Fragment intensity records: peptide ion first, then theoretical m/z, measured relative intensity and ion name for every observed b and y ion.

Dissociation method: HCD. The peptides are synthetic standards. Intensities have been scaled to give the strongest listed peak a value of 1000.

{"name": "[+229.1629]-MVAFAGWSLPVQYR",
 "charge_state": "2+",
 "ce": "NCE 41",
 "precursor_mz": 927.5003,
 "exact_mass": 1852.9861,
 "m_z": [1493.790, 1394.722, 1323.684, 1192.639, 1176.616, 1105.579, 1079.555, 1048.557, 992.523, 862.478, 806.443, 775.446, 749.422, 678.385, 662.362, 565.309, 531.316, 466.241, 460.279, 361.211, 338.182, 175.119],
 "h": [90, 160, 100, 20, 130, 140, 120, 50, 80, 90, 310, 90, 220, 340, 280, 20, 580, 80, 650, 1000, 100, 370],
 "ann": ["y13", "y12", "y11", "b9", "y10", "y9", "b8", "y8", "b7", "y7", "b6", "y6", "b5", "b4", "y5", "y4", "b3", "y3", "b2", "b1", "y2", "y1"]}

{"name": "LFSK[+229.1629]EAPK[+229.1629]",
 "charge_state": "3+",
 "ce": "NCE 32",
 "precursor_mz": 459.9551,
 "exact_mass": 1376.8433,
 "m_z": [905.529, 834.492, 705.450, 673.408, 632.887, 559.353, 544.366, 515.837, 473.328, 417.750, 376.276, 353.228, 348.192, 261.160, 237.168],
 "h": [20, 20, 20, 50, 90, 460, 70, 60, 1000, 10, 170, 10, 10, 60, 110],
 "ann": ["b6", "b5", "b4", "y4", "y7++", "y6++", "y3", "y5++", "y2", "b5++", "y1", "b4++", "b3", "b2", "y2++"]}

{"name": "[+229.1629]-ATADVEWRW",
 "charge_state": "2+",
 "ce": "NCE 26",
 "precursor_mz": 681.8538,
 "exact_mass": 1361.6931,
 "m_z": [1062.500, 1002.509, 961.453, 890.416, 816.430, 775.389, 687.387, 676.320, 588.319, 579.809, 547.278, 473.292, 402.255, 361.198, 301.207, 205.097],
 "h": [140, 90, 50, 20, 1000, 570, 100, 40, 690, 320, 720, 40, 40, 60, 90, 40],
 "ann": ["y8", "b7", "y7", "y6", "b6", "y5", "b5", "y4", "b4", "b8++", "y3", "b3", "b2", "y2", "b1", "y1"]}

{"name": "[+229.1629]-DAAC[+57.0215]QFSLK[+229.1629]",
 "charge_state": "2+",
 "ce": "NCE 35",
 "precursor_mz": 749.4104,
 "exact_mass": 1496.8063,
 "m_z": [1153.624, 1122.545, 1082.587, 1011.549, 1009.461, 922.429, 851.519, 775.361, 723.460, 647.302, 576.392, 489.360, 487.271, 416.234, 376.276, 345.197],
 "h": [140, 90, 130, 180, 250, 300, 150, 520, 380, 390, 530, 360, 550, 660, 1000, 980],
 "ann": ["y8", "b8", "y7", "y6", "b7", "b6", "y5", "b5", "y4", "b4", "y3", "y2", "b3", "b2", "y1", "b1"]}

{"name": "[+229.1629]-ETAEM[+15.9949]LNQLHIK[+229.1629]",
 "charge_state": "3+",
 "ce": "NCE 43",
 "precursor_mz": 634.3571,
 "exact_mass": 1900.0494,
 "m_z": [1162.561, 1034.503, 981.604, 920.460, 867.561, 807.376, 739.503, 660.340, 626.419, 531.298, 489.360, 460.260, 376.276, 370.255, 359.213, 313.713],
 "h": [20, 20, 10, 40, 20, 190, 90, 750, 430, 390, 780, 180, 1000, 20, 140, 210],
 "ann": ["b8", "b7", "y6", "b6", "y5", "b5", "y4", "b4", "y3", "b3", "y2", "b2", "y1", "y4++", "b1", "y3++"]}

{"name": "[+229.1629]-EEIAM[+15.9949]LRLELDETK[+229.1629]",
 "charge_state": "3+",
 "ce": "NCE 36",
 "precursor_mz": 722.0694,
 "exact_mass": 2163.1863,
 "m_z": [1076.604, 963.520, 903.498, 844.442, 838.976, 834.477, 819.412, 782.434, 779.921, 722.408, 673.398, 672.377, 665.866, 606.366, 601.339, 544.802, 488.255, 477.323, 376.276, 359.213],
 "h": [50, 70, 20, 10, 10, 70, 30, 10, 60, 1000, 50, 90, 20, 150, 40, 20, 60, 60, 60, 50],
 "ann": ["y7", "y6", "y13++", "b12++", "y12++", "y5", "b5", "y11++", "b11++", "b10++", "y9++", "b4", "b9++", "y3", "b3", "b7++", "b2", "y2", "y1", "b1"]}

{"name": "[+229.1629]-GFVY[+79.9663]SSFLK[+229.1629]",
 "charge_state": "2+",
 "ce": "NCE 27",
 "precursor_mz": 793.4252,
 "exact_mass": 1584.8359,
 "m_z": [1299.659, 1210.575, 1152.590, 1097.491, 1053.522, 950.422, 863.390, 810.492, 776.358, 723.460, 636.428, 533.328, 489.360, 434.260, 376.276, 287.192],
 "h": [190, 310, 270, 160, 260, 100, 80, 240, 180, 150, 160, 360, 350, 600, 1000, 360],
 "ann": ["y8", "b8", "y7", "b7", "y6", "b6", "b5", "y5", "b4", "y4", "y3", "b3", "y2", "b2", "y1", "b1"]}

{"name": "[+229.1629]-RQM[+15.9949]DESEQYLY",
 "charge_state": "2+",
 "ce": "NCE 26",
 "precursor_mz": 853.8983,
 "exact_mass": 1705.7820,
 "m_z": [1525.715, 1412.631, 1249.568, 1121.509, 992.467, 905.435, 776.392, 763.361, 706.819, 625.288, 586.287, 561.258, 458.229, 453.221, 386.271, 295.165, 182.081],
 "h": [10, 110, 140, 70, 20, 30, 70, 660, 1000, 620, 10, 100, 20, 20, 10, 80, 30],
 "ann": ["b10", "b9", "b8", "b7", "b6", "b5", "b4", "b10++", "b9++", "b8++", "y4", "b7++", "y3", "b5++", "b1", "y2", "y1"]}

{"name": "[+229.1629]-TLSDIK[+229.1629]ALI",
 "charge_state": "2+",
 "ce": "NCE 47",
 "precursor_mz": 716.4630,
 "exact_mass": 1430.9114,
 "m_z": [1101.708, 988.624, 786.565, 759.445, 673.481, 646.361, 594.374, 558.855, 531.334, 444.302, 331.218, 245.186],
 "h": [10, 20, 50, 140, 90, 1000, 30, 100, 120, 200, 460, 10],
 "ann": ["y8", "y7", "y5", "b5", "y4", "b4", "b7++", "b6++", "b3", "b2", "b1", "y2"]}

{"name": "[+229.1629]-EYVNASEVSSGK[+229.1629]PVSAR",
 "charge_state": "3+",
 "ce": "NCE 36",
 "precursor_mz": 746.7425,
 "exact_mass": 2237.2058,
 "m_z": [1617.876, 1432.796, 1216.721, 1121.568, 1117.653, 1032.554, 1030.621, 1022.499, 997.036, 953.520, 940.507, 893.457, 858.976, 855.459, 809.442, 806.425, 752.420, 735.387, 716.901, 621.345, 608.864, 559.330, 529.309, 522.276, 515.814, 472.298, 359.213, 175.119],
 "h": [120, 300, 430, 170, 700, 640, 170, 810, 150, 190, 770, 410, 510, 860, 820, 640, 180, 580, 320, 750, 740, 340, 710, 780, 300, 110, 1000, 870],
 "ann": ["y14", "y12", "y10", "b8", "y9", "b16++", "y8", "b7", "b15++", "b14++", "y16++", "b6", "y15++", "b12++", "y14++", "b5", "y13++", "b4", "y12++", "b3", "y10++", "y9++", "y5", "b2", "y8++", "y7++", "b1", "y1"]}

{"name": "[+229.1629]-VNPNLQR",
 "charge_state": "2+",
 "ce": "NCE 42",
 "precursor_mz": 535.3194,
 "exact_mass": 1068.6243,
 "m_z": [767.461, 741.400, 654.377, 627.357, 540.334, 443.282, 416.262, 329.239, 314.182, 303.178, 175.119],
 "h": [180, 300, 550, 360, 50, 1000, 70, 360, 30, 100, 770],
 "ann": ["b5", "y6", "b4", "y5", "b3", "b2", "y3", "b1", "y5++", "y2", "y1"]}

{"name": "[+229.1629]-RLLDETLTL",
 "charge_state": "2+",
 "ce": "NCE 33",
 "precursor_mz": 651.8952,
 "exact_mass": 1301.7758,
 "m_z": [1171.688, 1070.641, 957.557, 856.509, 727.466, 612.439, 586.348, 576.324, 535.824, 479.282, 428.758, 386.271, 364.237, 346.234, 233.150, 132.102],
 "h": [30, 210, 150, 50, 130, 30, 1000, 10, 990, 520, 270, 40, 710, 20, 620, 90],
 "ann": ["b8", "b7", "b6", "b5", "b4", "b3", "b8++", "y5", "b7++", "b6++", "b5++", "b1", "b4++", "y3", "y2", "y1"]}